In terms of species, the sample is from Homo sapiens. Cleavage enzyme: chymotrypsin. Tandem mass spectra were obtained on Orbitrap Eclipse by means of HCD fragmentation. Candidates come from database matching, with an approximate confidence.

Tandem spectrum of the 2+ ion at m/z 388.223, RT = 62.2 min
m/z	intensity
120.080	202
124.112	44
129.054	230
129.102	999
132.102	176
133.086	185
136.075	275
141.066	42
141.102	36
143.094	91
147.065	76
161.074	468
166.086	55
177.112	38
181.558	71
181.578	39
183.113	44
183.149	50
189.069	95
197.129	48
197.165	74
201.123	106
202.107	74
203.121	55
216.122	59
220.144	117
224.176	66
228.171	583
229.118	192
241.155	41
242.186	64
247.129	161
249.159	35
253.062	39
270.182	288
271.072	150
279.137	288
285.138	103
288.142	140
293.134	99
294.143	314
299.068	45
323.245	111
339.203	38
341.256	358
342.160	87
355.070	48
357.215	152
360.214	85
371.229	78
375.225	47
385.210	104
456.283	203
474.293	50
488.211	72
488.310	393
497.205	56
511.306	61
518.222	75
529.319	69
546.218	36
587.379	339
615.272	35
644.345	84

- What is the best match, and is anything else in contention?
  GMVKIDL
Match confidence: 0.99

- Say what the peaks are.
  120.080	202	unassigned
124.112	44	unassigned
129.054	230	unassigned
129.102	999	unassigned
132.102	176	y1
133.086	185	unassigned
136.075	275	unassigned
141.066	42	unassigned
141.102	36	unassigned
143.094	91	unassigned
147.065	76	unassigned
161.074	468	a2
166.086	55	unassigned
177.112	38	unassigned
181.558	71	unassigned
181.578	39	unassigned
183.113	44	unassigned
183.149	50	unassigned
189.069	95	b2
197.129	48	unassigned
197.165	74	unassigned
201.123	106	unassigned
202.107	74	unassigned
203.121	55	unassigned
216.122	59	unassigned
220.144	117	unassigned
224.176	66	unassigned
228.171	583	unassigned
229.118	192	y2-H2O
241.155	41	unassigned
242.186	64	unassigned
247.129	161	y2
249.159	35	unassigned
253.062	39	unassigned
270.182	288	unassigned
271.072	150	unassigned
279.137	288	unassigned
285.138	103	unassigned
288.142	140	b3
293.134	99	unassigned
294.143	314	unassigned
299.068	45	unassigned
323.245	111	unassigned
339.203	38	unassigned
341.256	358	internal VKI
342.160	87	unassigned
355.070	48	unassigned
357.215	152	internal KID
360.214	85	y3
371.229	78	unassigned
375.225	47	unassigned
385.210	104	unassigned
456.283	203	internal VKID
474.293	50	unassigned
488.211	72	unassigned
488.310	393	y4
497.205	56	unassigned
511.306	61	b5-H2O
518.222	75	unassigned
529.319	69	b5
546.218	36	unassigned
587.379	339	y5
615.272	35	unassigned
644.345	84	b6

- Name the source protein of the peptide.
  Non-selective voltage-gated ion channel VDAC3 (VDAC3, Q9Y277), residues 25 to 31; number of other genes with the same peptide: 1.

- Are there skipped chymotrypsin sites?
  Zero.

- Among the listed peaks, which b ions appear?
  b2, b3, b5 and b6.

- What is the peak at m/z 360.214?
  m/z 360.214 is labelled y3, which refers to the last 3 residues (IDL), charge 1+.